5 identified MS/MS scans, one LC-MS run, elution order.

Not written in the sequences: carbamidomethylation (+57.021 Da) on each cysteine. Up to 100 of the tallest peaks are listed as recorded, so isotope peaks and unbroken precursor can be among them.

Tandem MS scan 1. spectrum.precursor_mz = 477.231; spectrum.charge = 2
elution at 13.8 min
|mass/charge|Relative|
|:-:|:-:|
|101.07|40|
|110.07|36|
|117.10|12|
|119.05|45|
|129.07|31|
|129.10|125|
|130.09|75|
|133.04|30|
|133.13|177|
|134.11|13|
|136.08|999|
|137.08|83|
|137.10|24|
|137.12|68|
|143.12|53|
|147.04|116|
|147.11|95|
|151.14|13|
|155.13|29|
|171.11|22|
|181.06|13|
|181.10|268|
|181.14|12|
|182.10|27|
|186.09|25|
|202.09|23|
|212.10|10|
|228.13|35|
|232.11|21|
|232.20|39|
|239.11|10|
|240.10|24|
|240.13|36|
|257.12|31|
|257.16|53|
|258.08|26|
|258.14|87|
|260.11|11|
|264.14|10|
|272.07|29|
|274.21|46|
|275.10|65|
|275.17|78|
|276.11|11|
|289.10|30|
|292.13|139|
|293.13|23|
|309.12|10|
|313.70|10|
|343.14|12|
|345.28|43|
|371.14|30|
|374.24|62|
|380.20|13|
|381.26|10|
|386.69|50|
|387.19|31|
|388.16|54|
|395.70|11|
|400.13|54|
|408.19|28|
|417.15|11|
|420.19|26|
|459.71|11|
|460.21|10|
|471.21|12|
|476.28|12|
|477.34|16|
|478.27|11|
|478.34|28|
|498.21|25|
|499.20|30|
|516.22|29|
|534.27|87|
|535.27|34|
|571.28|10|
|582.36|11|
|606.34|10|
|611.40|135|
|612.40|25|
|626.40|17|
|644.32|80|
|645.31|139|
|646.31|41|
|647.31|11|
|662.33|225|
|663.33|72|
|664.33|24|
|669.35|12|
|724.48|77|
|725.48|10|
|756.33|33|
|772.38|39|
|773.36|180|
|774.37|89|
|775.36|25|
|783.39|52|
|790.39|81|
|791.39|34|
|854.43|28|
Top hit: YQQCVQK
Match confidence: high
Other contenders: none found
Ion assignments: immonium Q (101.07), y1-H2O (129.10), y1-NH3 (130.09), immonium C(cam) (133.04), immonium Y (136.08), immonium Y isotope (137.08), y1 (147.11), int VQ (228.13), int CV-CO (232.11), int QQ (257.12), y2-H2O (257.16), y2-NH3 (258.14), int CV (260.11), a2 (264.14), b2-NH3 (275.10), y2 (275.17), b2-NH3 isotope (276.11), int QC (289.10), b2 (292.13), b2 isotope (293.13), y3 (374.24), int QCV (388.16), y6 2+ (395.70), int QQC (417.15), b3 (420.19), int QQCV (516.22), y4 (534.27), y4 isotope (535.27), y5-NH3 (645.31), y5-NH3 isotope (646.31), y5-NH3 2nd isotope (647.31), y5 (662.33), y5 isotope (663.33), y5 2nd isotope (664.33), y6-NH3 (773.36), y6-NH3 isotope (774.37), y6 (790.39), y6 isotope (791.39)

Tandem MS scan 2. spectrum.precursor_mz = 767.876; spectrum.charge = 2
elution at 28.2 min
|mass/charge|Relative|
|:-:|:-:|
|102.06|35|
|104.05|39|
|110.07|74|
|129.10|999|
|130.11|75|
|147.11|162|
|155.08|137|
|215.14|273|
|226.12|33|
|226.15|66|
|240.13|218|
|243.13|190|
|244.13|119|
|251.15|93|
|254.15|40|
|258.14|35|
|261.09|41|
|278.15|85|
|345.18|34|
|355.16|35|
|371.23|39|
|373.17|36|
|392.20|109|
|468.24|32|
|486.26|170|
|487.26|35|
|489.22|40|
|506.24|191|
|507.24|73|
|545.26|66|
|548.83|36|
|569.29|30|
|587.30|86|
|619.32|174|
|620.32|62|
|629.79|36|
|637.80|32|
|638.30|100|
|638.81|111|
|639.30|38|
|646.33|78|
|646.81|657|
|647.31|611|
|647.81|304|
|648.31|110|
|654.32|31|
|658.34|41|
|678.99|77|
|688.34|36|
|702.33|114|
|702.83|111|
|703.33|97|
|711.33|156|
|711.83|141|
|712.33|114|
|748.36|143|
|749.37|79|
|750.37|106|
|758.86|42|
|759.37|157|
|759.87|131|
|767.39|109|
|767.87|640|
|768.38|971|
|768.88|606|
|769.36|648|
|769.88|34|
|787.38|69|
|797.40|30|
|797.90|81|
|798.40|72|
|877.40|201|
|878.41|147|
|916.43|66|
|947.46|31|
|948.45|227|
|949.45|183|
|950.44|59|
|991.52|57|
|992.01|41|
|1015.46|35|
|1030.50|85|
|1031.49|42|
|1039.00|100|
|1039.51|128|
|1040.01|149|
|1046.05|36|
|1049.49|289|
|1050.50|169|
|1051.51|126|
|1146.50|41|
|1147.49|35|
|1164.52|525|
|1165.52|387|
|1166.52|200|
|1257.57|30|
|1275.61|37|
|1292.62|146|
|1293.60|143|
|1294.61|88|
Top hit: IEKDTAEEINNMK
Match confidence: high
Other contenders: none found
Ion assignments: immonium E (102.06), immonium M (104.05), y1-H2O (129.10), y1-H2O isotope (130.11), y1 (147.11), a2 (215.14), int EK-H2O (240.13), b2 (243.13), int KD (244.13), int EK (258.14), y2 (278.15), int KDT (345.18), int EKD-H2O (355.16), b3 (371.23), int EKD (373.17), y3 (392.20), b4-H2O (468.24), b4 (486.26), b4 isotope (487.26), y4-NH3 (489.22), y4 (506.24), y4 isotope (507.24), b5-H2O (569.29), b5 (587.30), y5 (619.32), y5 isotope (620.32), y11-H2O 2+ (637.80), y11-NH3 2+ (638.30), y11 2+ (646.81), y11 2+ isotope (647.31), y11 2+ 2nd isotope (647.81), y11 2+ 3rd isotope (648.31), b6 (658.34), y12-H2O 2+ (702.33), y12-H2O 2+ isotope (702.83), y12-H2O 2+ 2nd isotope (703.33), y12 2+ (711.33), y12 2+ isotope (711.83), y12 2+ 2nd isotope (712.33), y6 (748.36), y6 isotope (749.37), p-H2O 2+ (758.86), p-NH3 2+ (759.37), p-NH3 2+ isotope (759.87), p 2+ (767.87), p 2+ isotope (768.38), p 2+ 2nd isotope (768.88), b7 (787.38), y7 (877.40), y7 isotope (878.41), b8 (916.43), y8 (948.45), y8 isotope (949.45), y9 (1049.49), y9 isotope (1050.50), y10-H2O (1146.50), y10 (1164.52), y10 isotope (1165.52), y10 2nd isotope (1166.52), y11 (1292.62)

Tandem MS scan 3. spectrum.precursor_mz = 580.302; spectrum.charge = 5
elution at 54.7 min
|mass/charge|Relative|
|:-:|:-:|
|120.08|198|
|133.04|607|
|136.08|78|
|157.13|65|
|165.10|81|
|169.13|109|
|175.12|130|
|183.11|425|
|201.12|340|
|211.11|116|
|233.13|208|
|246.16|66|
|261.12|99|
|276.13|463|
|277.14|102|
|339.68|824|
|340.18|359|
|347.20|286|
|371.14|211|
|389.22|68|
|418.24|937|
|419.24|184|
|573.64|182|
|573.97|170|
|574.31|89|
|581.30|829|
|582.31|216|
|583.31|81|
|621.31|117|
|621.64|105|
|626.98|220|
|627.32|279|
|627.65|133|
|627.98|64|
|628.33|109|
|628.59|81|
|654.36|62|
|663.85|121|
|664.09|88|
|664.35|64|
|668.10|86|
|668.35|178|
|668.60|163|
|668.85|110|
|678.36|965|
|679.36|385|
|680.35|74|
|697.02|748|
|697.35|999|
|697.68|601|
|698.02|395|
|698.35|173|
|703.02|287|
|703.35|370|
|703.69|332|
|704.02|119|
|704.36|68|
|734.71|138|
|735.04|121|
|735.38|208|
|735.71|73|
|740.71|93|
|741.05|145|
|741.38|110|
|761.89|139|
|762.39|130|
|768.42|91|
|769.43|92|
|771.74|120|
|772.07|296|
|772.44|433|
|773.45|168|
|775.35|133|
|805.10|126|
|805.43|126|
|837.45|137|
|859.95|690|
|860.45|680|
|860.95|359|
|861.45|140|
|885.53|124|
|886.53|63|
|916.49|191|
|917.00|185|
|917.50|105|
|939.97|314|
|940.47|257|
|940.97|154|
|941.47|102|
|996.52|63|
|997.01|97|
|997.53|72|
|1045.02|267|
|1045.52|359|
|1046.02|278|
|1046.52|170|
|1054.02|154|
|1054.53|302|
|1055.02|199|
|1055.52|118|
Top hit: EVCPVTHRPALYRDPVTDIPYATAR
Match confidence: high
Other contenders: none found
Ion assignments: immonium C(cam) (133.04), immonium Y (136.08), y3-H2O 2+ (165.10), y1 (175.12), a2 (201.12), b2-H2O (211.11), y2 (246.16), y6 2+ (339.68), y6 2+ isotope (340.18), y3 (347.20), b3-H2O (371.14), y4 (418.24), y4 isotope (419.24), y6 (678.36), y6 isotope (679.36), b18 3+ (703.02), b18 3+ isotope (703.35), b18 3+ 2nd isotope (703.69), b18 3+ 3rd isotope (704.02), b19 3+ (740.71), b19 3+ isotope (741.05), b19 3+ 2nd isotope (741.38), y20 3+ (771.74), y20 3+ isotope (772.07), b17 2+ (996.52), b18-H2O 2+ (1045.02), b18-H2O 2+ isotope (1045.52), b18-H2O 2+ 2nd isotope (1046.02), b18-H2O 2+ 3rd isotope (1046.52), b18 2+ (1054.02), b18 2+ isotope (1054.53), b18 2+ 2nd isotope (1055.02), b18 2+ 3rd isotope (1055.52)

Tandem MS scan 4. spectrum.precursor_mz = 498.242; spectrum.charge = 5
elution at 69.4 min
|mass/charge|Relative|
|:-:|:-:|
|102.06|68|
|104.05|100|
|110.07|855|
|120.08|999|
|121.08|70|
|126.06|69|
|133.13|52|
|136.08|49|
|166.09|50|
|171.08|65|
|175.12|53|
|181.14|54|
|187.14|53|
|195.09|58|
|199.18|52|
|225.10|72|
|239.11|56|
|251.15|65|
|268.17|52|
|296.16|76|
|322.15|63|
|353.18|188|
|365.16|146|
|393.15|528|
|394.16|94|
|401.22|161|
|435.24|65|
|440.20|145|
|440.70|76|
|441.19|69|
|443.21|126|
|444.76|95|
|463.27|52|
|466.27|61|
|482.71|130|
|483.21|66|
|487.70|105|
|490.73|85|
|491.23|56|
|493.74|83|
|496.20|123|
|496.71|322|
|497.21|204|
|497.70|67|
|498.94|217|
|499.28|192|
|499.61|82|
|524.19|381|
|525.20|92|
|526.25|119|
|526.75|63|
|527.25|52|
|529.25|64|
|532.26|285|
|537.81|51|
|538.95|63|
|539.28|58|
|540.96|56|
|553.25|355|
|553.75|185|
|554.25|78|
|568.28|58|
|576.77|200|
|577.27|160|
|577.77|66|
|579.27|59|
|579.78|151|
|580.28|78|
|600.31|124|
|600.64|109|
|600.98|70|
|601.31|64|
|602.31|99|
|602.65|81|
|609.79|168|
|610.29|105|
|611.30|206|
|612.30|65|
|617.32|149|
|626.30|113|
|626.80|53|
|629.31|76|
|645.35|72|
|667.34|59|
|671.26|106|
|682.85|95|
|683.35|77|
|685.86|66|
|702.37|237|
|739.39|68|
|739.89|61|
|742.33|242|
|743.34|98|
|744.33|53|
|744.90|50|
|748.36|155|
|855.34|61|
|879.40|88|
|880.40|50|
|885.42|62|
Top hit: ESGHMFPSHLLVTATHMYCLR
Match confidence: high
Other contenders: none found
Ion assignments: a1 (102.06), immonium M (104.05), immonium H (110.07), immonium F (120.08), immonium F isotope (121.08), immonium Y (136.08), y1 (175.12), int GH (195.09), int SH (225.10), int TH (239.11), int HL (251.15), int PSH (322.15), b4-H2O (393.15), b4-H2O isotope (394.16), int PSHL (435.24), y6 2+ (440.20), y6 2+ isotope (440.70), int ATHM (441.19), y7 2+ (490.73), y7 2+ isotope (491.23), b5-H2O (524.19), b5-H2O isotope (525.20), y8 2+ (526.25), y8 2+ isotope (526.75), y8 2+ 2nd isotope (527.25), y13 3+ (538.95), y13 3+ isotope (539.28), b10-H2O 2+ (553.25), b10-H2O 2+ isotope (553.75), b10-H2O 2+ 2nd isotope (554.25), y9 2+ (576.77), y9 2+ isotope (577.27), y9 2+ 2nd isotope (577.77), y15 3+ (600.31), y15 3+ isotope (600.64), y15 3+ 2nd isotope (600.98), y15 3+ 3rd isotope (601.31), b11-H2O 2+ (609.79), b11-H2O 2+ isotope (610.29), y4 (611.30), y4 isotope (612.30), y10 2+ (626.30), b6-H2O (671.26), y11 2+ (682.85), y11 2+ isotope (683.35), y12 2+ (739.39), y12 2+ isotope (739.89), b8-H2O (855.34), y6 (879.40), y6 isotope (880.40)

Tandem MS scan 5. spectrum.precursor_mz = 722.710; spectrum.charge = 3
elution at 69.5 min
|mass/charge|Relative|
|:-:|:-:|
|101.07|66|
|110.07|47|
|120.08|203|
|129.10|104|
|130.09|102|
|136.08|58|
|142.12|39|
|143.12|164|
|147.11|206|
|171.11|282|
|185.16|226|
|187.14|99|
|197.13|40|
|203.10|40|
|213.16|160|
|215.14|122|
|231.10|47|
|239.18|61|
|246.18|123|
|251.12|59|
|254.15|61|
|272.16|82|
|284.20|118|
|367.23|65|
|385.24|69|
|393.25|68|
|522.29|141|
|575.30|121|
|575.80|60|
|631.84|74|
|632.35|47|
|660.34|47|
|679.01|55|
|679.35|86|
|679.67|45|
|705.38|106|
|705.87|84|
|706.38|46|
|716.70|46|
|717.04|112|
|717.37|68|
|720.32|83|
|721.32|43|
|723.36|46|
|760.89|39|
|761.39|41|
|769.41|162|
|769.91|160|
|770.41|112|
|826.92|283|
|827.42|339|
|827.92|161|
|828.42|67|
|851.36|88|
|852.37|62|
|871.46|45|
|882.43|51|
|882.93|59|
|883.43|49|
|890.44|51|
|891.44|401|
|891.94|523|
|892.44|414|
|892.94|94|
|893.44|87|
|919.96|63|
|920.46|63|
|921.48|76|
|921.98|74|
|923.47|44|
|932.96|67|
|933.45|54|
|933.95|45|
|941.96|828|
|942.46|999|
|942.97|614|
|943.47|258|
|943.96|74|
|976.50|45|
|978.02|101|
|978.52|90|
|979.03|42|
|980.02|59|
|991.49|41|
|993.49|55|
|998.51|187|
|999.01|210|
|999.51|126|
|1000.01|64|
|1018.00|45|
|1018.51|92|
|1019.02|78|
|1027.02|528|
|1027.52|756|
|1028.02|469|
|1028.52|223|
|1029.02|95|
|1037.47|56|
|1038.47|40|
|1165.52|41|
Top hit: LGLTEDQFIRTPTGDEFVK
Match confidence: high
Other contenders: none found
Ion assignments: immonium Q (101.07), immonium F (120.08), y1-H2O (129.10), y1-NH3 (130.09), a2 (143.12), y1 (147.11), b2 (171.11), int LT-CO (187.14), y3 2+ (197.13), int TE-CO (203.10), int LT (215.14), int TE (231.10), y2 (246.18), int GLT-H2O (254.15), int GLT (272.16), b3 (284.20), b4-H2O (367.23), b4 (385.24), y3 (393.25), y4 (522.29), y10 2+ (575.30), y10 2+ isotope (575.80), y11 2+ (631.84), y11 2+ isotope (632.35), y12 2+ (705.38), y12 2+ isotope (705.87), y12 2+ 2nd isotope (706.38), p-H2O 3+ (716.70), p-H2O 3+ isotope (717.04), p-H2O 3+ 2nd isotope (717.37), y13-NH3 2+ (760.89), y13-NH3 2+ isotope (761.39), y13 2+ (769.41), y13 2+ isotope (769.91), y13 2+ 2nd isotope (770.41), y14 2+ (826.92), y14 2+ isotope (827.42), y14 2+ 2nd isotope (827.92), y14 2+ 3rd isotope (828.42), y15-H2O 2+ (882.43), y15-H2O 2+ isotope (882.93), y15-H2O 2+ 2nd isotope (883.43), y15 2+ (891.44), y15 2+ isotope (891.94), y15 2+ 2nd isotope (892.44), y15 2+ 3rd isotope (892.94), y16-H2O 2+ (932.96), y16-H2O 2+ isotope (933.45), y16 2+ (941.96), y16 2+ isotope (942.46), y16 2+ 2nd isotope (942.97), y16 2+ 3rd isotope (943.47), y9 (993.49), y17 2+ (998.51), y17 2+ isotope (999.01), y17 2+ 2nd isotope (999.51), y17 2+ 3rd isotope (1000.01), y18-NH3 2+ (1018.51), y18-NH3 2+ isotope (1019.02), y18 2+ (1027.02), y18 2+ isotope (1027.52), y18 2+ 2nd isotope (1028.02), y18 2+ 3rd isotope (1028.52)

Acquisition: The sample analysed here came from Homo sapiens. The sample was digested using trypsin. Peptide fragmentation: HCD.